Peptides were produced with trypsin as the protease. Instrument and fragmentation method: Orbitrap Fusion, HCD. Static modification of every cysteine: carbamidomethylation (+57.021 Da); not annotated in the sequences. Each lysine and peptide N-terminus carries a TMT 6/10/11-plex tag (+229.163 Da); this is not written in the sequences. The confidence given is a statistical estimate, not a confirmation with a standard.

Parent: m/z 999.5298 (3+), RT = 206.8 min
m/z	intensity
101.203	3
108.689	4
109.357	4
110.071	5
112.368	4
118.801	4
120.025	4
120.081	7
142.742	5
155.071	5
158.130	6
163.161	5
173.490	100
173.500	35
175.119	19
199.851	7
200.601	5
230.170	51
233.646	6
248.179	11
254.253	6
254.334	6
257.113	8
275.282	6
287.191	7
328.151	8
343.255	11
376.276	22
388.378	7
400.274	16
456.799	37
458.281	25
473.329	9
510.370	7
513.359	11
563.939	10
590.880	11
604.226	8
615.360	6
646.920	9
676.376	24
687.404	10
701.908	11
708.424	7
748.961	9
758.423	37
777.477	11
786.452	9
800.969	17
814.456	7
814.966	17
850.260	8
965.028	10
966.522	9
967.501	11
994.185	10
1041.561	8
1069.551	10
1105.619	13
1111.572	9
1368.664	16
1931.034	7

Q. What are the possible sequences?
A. GLLSGEEKENLPSDYMVPIFSGR
Probability correct: 99%

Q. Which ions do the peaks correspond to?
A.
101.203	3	?
108.689	4	?
109.357	4	?
110.071	5	?
112.368	4	?
118.801	4	?
120.025	4	?
120.081	7	imm. F
142.742	5	?
155.071	5	?
158.130	6	?
163.161	5	?
173.490	100	?
173.500	35	?
175.119	19	y1
199.851	7	?
200.601	5	?
230.170	51	tag ion
233.646	6	?
248.179	11	?
254.253	6	?
254.334	6	?
257.113	8	?
275.282	6	?
287.191	7	b1
328.151	8	?
343.255	11	?
376.276	22	?
388.378	7	?
400.274	16	b2
456.799	37	?
458.281	25	?
473.329	9	?
510.370	7	?
513.359	11	b3
563.939	10	?
590.880	11	?
604.226	8	?
615.360	6	?
646.920	9	?
676.376	24	y6
687.404	10	?
701.908	11	?
708.424	7	?
748.961	9	?
758.423	37	b10++
777.477	11	?
786.452	9	b6
800.969	17	?
814.456	7	?
814.966	17	b11++
850.260	8	?
965.028	10	?
966.522	9	?
967.501	11	?
994.185	10	?
1041.561	8	?
1069.551	10	y9
1105.619	13	?
1111.572	9	b16++
1368.664	16	y12
1931.034	7	?

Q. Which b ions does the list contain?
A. b1, b2, b3, b6, b10, b11 and b16.

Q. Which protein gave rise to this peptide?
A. Myomesin-1 (MYOM1, A0A480KXA1), residues 126 to 148; it is shared, with other genes numbering 2.